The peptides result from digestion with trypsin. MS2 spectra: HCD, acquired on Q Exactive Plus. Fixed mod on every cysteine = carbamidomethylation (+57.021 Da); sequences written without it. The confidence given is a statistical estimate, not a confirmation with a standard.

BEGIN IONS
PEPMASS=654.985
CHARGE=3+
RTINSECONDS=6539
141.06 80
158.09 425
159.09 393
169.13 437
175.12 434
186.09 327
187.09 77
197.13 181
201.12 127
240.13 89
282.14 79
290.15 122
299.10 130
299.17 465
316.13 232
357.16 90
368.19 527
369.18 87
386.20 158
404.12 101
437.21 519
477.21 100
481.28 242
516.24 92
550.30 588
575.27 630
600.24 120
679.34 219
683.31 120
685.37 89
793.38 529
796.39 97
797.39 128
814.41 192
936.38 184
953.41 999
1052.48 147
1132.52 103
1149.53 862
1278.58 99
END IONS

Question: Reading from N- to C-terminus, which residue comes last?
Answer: R = arginine.

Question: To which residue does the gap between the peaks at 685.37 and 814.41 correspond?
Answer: The spacing of 129.04 matches glutamate (E), whose residue mass is 129.04.

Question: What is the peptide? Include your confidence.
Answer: NALSIWEPVCNEIFDR
Confidence in the match: 0.99

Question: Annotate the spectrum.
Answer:
| m/z | ion |
|---|---|
| 953.41 | y7 |
| 1149.53 | y9 |
| 575.27 | y9(2+) |
| 550.30 | y4 |
| 793.38 | y6 |
| 368.19 | b4-18 |
| 437.21 | y3 |
| 299.17 | b3 |
| 169.13 | int(PV-28) |
| 175.12 | y1 |
| 158.09 | a2 |
| 159.09 | imm W |
| 186.09 | b2 |
| 481.28 | b5-18 |
| 316.13 | int(WE) |
| 679.34 | y5 |
| 814.41 | b7 |
| 936.38 | y7-17 |
| 197.13 | int(PV) |
| 386.20 | b4 |
| 1052.48 | y8 |
| 797.39 | b7-17 |
| 201.12 | int(LS) |
| 290.15 | y2 |
| 600.24 | int(PVCNE) |
| 1132.52 | y9-17 |
| 404.12 | int(CNE) |
| 477.21 | y7(2+) |
| 1278.58 | y10 |
| 796.39 | b7-18 |
| 516.24 | int(SIWE) |
| 357.16 | int(PVC) |
| 685.37 | b6 |
| 282.14 | b3-17 |

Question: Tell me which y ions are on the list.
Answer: y1, y2, y3, y4, y5, y6, y7, y8, y9 and y10.